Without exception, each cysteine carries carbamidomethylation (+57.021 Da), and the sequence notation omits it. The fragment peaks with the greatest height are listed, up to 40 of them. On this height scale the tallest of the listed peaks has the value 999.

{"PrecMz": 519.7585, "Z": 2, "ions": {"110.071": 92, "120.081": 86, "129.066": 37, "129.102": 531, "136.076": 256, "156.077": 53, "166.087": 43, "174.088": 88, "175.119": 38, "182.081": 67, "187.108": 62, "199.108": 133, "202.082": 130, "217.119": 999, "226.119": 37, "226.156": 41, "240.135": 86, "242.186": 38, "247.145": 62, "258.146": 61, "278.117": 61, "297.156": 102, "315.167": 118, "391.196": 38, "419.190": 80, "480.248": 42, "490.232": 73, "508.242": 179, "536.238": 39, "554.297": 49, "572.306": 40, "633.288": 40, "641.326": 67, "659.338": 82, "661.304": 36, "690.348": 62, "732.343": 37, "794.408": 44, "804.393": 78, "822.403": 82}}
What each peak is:
* 217.119 = y2 +PT
* 202.082 = b2 +NS
* 315.167 = b3 +I
* 572.306 = b5 +KE
* 659.338 = b6 +S
* 822.403 = b7 +Y
* 199.108 = y2-H2O
* 297.156 = b3-H2O
* 554.297 = b5-H2O
* 641.326 = b6-H2O
* 804.393 = b7-H2O
* 174.088 = a2
* 794.408 = a7
* 240.135 = internal KE-H2O
* 242.186 = internal IK
* 258.146 = internal KE
* 508.242 = internal KESY
* 136.076 = imm(Y)
ID: NSIKESYPT
How sure: 99%
Modifications: none
Formula: C45H71N11O17
Calculated mass: 1037.5029 Da
Precursor error: -0.5 ppm
Bonds covered: 5 of 8
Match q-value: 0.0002
Protein: ATP synthase F(0) complex subunit B2, mitochondrial (asb-2, Q19126)
Location: 214-222
Taxon: Caenorhabditis elegans
Cleavage: one end was not made by the enzyme

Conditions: In terms of species, the sample is from Caenorhabditis elegans. The sample: strain: syp-4::ha(ie29); gfp::cosa-1(meIs8); genotype: HA-tagged SYP-4, GFP-tagged COSA-1; material: meiotic nuclei from germline; time: young adult (48 hours after L1); medium: peptone-enriched nematode growth medium with E. coli OP50; treatment: bait: anti-HA antibody (SYP-4::HA); extract: anti-HA immunoprecipitation, in-gel digestion. Proteins were proteolysed with chymotrypsin.